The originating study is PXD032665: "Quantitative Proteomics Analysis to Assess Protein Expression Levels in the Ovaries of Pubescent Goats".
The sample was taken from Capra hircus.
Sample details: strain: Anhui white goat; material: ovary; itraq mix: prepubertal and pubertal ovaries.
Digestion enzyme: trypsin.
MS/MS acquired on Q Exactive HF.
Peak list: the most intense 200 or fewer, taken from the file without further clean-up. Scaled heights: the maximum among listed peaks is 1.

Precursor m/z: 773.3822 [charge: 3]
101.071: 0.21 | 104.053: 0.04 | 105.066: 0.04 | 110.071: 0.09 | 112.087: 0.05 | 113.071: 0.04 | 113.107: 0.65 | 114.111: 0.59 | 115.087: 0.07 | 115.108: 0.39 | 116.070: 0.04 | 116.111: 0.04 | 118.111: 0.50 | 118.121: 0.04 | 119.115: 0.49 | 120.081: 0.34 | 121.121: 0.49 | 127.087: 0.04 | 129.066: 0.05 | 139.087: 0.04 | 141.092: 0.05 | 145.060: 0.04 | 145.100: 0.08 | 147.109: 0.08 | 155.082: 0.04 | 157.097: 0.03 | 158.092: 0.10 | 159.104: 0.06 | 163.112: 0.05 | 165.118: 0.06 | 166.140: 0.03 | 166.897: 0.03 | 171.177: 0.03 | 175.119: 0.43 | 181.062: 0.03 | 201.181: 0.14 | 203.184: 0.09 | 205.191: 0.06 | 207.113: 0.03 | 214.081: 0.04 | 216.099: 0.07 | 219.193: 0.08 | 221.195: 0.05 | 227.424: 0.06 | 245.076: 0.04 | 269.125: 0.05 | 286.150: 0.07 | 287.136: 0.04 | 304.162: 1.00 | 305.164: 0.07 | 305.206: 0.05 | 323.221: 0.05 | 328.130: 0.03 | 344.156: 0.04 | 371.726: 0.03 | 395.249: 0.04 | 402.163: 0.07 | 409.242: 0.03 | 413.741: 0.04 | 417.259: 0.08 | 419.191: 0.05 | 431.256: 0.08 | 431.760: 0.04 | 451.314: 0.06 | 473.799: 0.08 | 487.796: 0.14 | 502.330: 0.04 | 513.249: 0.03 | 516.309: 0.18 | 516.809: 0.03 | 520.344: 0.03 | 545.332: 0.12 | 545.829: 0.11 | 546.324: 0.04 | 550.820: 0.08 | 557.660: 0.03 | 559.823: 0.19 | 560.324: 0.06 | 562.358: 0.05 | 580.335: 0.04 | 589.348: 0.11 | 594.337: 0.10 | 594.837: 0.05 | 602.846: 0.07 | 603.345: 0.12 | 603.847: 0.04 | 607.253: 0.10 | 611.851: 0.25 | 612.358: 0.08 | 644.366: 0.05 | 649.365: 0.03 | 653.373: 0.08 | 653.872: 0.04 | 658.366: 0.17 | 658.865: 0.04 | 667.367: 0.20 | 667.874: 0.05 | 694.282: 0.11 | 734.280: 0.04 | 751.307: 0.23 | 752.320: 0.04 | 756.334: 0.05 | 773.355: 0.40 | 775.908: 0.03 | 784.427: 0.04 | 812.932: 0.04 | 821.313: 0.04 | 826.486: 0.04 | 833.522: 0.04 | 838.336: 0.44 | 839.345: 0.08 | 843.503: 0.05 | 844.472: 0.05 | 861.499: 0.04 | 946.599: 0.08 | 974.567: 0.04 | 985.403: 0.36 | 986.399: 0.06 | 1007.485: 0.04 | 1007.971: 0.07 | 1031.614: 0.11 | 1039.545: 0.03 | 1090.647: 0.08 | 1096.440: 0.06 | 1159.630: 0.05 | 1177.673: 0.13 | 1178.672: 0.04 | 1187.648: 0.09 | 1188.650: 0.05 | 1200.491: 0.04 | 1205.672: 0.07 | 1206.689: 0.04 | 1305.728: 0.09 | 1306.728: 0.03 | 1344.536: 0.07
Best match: [+304.2054]-TRPTTLGSSQFSGSGMDER - 99%
Molecular formula: C88[13C]7H156N29[15N]O35S
Monoisotopic mass: 2317.1275 Da
Precursor error: -1.2 ppm
Share of listed intensity explained: 67%
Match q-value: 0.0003
Taxon: Capra hircus
Precursor neutral mass: 2317.125 Da
Residues the ladder does not order: T1-R2, P3-T5, G15-M16
Labelled peaks:
y(1)+	175.119
y(2)+	304.162
y(3)+	419.191
y(5)+	607.253
y(6)+	694.282
y(7)+	751.307
y(8)+	838.336
y(9)+	985.403
y(11)+	1200.491
y(13)+	1344.536
b(2)+	562.358
b(5)+	861.499
b(5)++	431.256
b(6)++	487.796
b(7)+	1031.614
b(7)++	516.309
b(8)++	559.823
b(9)+	1205.672
b(9)++	603.345
b(10)++	667.367
b(12)++	784.427
b(13)++	812.932
y(1)-NH3+	158.092
y(2)-H2O+	286.150
y(2)-NH3+	287.136
y(3)-NH3+	402.163
y(7)-NH3+	734.280
y(8)-NH3+	821.313
y(10)-NH3+	1096.440
b(2)-NH3+	545.332
b(4)-H2O++	371.726
b(5)-H2O+	843.503
b(5)-NH3+	844.472
b(8)-H2O++	550.820
b(9)-H2O+	1187.648
b(9)-H2O++	594.337
b(10)-H2O++	658.366
b(12)-NH3++	775.908
int(GS)	145.060
int(SQ)	216.099
int(DE)	245.076
immonium Q	101.071
immonium M	104.053
immonium R-NH3	112.087
tag reporter	113.107
tag reporter	114.111
tag reporter	115.108
tag reporter	116.111
tag reporter	118.111
tag reporter	118.121
tag reporter	119.115
tag reporter	121.121
y(2)+ isotope	305.164
b(5)++ isotope	431.760
b(7)++ isotope	516.809
b(8)++ isotope	560.324
b(9)-H2O++ isotope	594.837
b(9)++ isotope	603.847
b(10)-H2O++ isotope	658.865
b(10)++ isotope	667.874
y(8)+ isotope	839.345
y(9)+ isotope	986.399
b(9)-H2O+ isotope	1188.650